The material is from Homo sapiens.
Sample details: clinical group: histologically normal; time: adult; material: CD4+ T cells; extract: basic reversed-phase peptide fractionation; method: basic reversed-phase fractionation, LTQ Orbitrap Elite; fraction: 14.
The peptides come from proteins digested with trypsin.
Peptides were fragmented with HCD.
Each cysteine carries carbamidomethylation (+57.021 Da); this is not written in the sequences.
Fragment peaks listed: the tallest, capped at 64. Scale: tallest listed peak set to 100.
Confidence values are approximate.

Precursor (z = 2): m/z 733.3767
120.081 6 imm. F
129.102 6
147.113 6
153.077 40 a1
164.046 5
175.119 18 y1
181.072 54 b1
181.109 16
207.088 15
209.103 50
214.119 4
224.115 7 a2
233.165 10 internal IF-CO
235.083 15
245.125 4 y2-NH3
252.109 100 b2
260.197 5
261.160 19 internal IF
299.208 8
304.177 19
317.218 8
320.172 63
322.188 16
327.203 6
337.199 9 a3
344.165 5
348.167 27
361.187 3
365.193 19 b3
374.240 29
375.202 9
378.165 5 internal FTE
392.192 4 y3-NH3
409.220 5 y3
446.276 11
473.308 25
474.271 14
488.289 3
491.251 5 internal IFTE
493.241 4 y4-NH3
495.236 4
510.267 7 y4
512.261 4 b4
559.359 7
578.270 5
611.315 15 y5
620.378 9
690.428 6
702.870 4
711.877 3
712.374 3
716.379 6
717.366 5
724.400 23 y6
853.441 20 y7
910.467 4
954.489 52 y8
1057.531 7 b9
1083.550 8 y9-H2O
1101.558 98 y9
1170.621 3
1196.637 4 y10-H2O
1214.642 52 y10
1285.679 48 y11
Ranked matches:
#1 [+43.0058]-HAIFTEITTFSR, probability 99%
Modified residues: carbamylation on the N-terminus | Elemental formula: C66H100N18O20 | Monoisotopic mass: 1464.7361 Da | Species: Homo sapiens | Order not fixed by the main ion series: F10-S11